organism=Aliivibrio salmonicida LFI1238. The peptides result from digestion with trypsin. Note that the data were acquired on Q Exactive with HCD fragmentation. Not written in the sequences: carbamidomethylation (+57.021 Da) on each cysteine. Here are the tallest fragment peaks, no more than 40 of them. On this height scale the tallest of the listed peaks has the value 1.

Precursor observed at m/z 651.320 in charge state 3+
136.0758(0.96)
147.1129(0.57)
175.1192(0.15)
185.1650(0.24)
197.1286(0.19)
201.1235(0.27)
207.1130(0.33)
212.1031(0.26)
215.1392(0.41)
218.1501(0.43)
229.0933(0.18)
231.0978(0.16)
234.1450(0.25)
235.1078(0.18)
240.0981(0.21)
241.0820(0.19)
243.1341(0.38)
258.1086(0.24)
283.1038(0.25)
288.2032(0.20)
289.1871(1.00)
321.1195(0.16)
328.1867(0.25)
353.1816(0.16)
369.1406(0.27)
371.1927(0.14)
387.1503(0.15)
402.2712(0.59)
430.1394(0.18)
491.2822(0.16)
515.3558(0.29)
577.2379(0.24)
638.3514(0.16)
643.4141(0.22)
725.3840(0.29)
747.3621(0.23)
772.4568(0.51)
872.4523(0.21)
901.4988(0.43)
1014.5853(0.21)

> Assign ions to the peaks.
147.1129 [y1 +K], 218.1501 [y2 +A], 289.1871 [y3 +A], 402.2712 [y4 +I], 515.3558 [y5 +L], 643.4141 [y6 +Q], 772.4568 [y7 +E], 901.4988 [y8 +E], 1014.5853 [y9 +L], 235.1078 [b2 +YA], 577.2379 [b5 +NNN], 201.1235 [y2-NH3], 207.1130 [a2], 215.1392 [int EL-CO], 229.0933 [int NN], 231.0978 [int TE], 240.0981 [int EQ-H2O], 243.1341 [int EL], 258.1086 [int EQ], 353.1816 [int EQL-H2O], 369.1406 [int EEQ-H2O], 371.1927 [int EQL], 387.1503 [int EEQ], 136.0758 [imm Y]

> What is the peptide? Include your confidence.
YANNNMTELEEQLIAAK
Assignment confidence: near certain

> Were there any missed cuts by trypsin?
It has none.

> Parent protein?
2-amino-3-ketobutyrate coenzyme A ligase (kbl, B6ESA3), residues 153 to 169.

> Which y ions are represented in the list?
y1, y2, y3, y4, y5, y6, y7, y8 and y9.